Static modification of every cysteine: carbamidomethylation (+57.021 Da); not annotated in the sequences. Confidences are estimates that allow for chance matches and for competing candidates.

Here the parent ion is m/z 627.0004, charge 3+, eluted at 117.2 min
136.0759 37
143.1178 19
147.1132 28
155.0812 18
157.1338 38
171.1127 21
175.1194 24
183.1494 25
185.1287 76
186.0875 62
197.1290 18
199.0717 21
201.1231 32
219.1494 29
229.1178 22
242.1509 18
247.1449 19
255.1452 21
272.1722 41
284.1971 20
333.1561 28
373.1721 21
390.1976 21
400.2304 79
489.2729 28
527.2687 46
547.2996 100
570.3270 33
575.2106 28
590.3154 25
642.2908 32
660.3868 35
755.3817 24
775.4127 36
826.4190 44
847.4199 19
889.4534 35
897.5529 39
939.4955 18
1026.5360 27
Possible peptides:
#1 KAEQILTTFEQTVQDK (confidence 90%)
Precursor error: +3.1 ppm; Share of listed intensity explained: 13%; From protein: Phosphoinositide phospholipase C (plc-4, Q21754); Residues: 269-284; Measured neutral mass: 1877.979 Da; Order not shown by the fragments: K1-I5, L6-F9, E10-Q11, Q14-D15
Matched peaks:
136.0759 37 none
143.1178 19 none
147.1132 28 y1
155.0812 18 none
157.1338 38 none
171.1127 21 none
175.1194 24 none
183.1494 25 none
185.1287 76 none
186.0875 62 none
197.1290 18 none
199.0717 21 none
201.1231 32 none
219.1494 29 none
229.1178 22 none
242.1509 18 none
247.1449 19 none
255.1452 21 none
272.1722 41 none
284.1971 20 none
333.1561 28 none
373.1721 21 y3-NH3
390.1976 21 y3
400.2304 79 none
489.2729 28 y4
527.2687 46 none
547.2996 100 none
570.3270 33 b5
575.2106 28 none
590.3154 25 y5
642.2908 32 none
660.3868 35 none
755.3817 24 none
775.4127 36 none
826.4190 44 none
847.4199 19 y7
889.4534 35 none
897.5529 39 none
939.4955 18 none
1026.5360 27 none
Probable co-eluting peptide: ESFNDLFGAPR (2+, m/z 626.80): y1 175.1194, y2 272.1722, y4 400.2304, y5 547.2996, y6 660.3868, y7 775.4127, y8 889.4534

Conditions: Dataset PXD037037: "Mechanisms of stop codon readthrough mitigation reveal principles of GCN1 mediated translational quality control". The study's record names Caenorhabditis elegans and Homo sapiens. The digest was prepared with trypsin. Instrument: Q Exactive HF, HCD.